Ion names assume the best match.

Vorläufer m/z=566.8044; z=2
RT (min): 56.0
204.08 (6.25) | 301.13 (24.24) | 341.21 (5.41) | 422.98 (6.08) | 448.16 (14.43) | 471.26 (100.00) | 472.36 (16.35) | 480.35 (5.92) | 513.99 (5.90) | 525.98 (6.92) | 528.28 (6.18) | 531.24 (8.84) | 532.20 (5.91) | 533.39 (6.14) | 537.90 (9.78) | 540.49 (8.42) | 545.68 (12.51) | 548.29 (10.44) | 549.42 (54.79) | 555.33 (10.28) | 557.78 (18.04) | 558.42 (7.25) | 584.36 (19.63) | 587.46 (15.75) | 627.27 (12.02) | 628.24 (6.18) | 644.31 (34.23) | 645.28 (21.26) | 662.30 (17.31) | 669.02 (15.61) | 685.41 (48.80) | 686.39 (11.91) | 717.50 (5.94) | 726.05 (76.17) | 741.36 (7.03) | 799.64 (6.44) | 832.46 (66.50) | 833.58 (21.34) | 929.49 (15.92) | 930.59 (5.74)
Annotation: y2 +GK at 204.08; y5 +PGL at 471.26; y6 +I at 584.36; y7 +T at 685.41; y8 +F at 832.46; b3 +NGE at 301.13; b4 +F at 448.16; b6 +TI at 662.30; b9 +PGL at 929.49; b5-H2O at 531.24; b6-H2O at 644.31; b7-H2O at 741.36; precursor-H2O++ at 557.78; y5 isotope at 472.36; y7 isotope at 686.39; y8 isotope at 833.58; b9 isotope at 930.59
Putative peptide: NGEFTIPGLGK
Probability correct: 50%
Also possible: NGEFTIPGIGK - 50%
Mass alone cannot separate the I and L versions.

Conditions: Derived from Granulicella sp. Recorded for this sample: strain: 5B5; genome: CP046444; material: cells (cytosolic protein extract); time: day 4 of growth; medium: PSYL5 medium. Proteins were digested with trypsin. Instrument: LTQ Orbitrap Velos; fragmentation: CID. Fragment m/z values are accurate only to about 0.5.